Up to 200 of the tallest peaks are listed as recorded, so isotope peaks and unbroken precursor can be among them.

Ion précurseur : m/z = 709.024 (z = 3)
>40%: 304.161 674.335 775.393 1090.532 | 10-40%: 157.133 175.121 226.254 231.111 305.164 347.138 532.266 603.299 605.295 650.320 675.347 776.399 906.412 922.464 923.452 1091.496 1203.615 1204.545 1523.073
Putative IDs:
1. ALQEAHPDVEIFTAALDER [99%]
Modifications: none
Share of listed intensity explained: 73%
Backbone bonds with an ion: 9 of 18
Observed mass: 2124.050 Da
Peak labels: a2 157.13 | y1 175.12 | y2 304.16 | y2 iso1 305.16 | y4 532.27 | y5 603.30 | b6 650.32 | y6 674.34 | y7 775.39 | y7 iso1 776.40 | y8 922.46 | b10 1090.53 | b11 1203.62

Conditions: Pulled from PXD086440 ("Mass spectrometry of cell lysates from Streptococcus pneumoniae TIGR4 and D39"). The study's record names Streptococcus pneumoniae TIGR4 and Streptococcus pneumoniae D39. Experimental condition: strain: D39; genotype: wild type; material: cell lysate; extract: size-exclusion fractions 4-5, >10 kDa, SDS-PAGE band. Digestion of the proteins employed trypsin. MS/MS acquired on Q Exactive HF.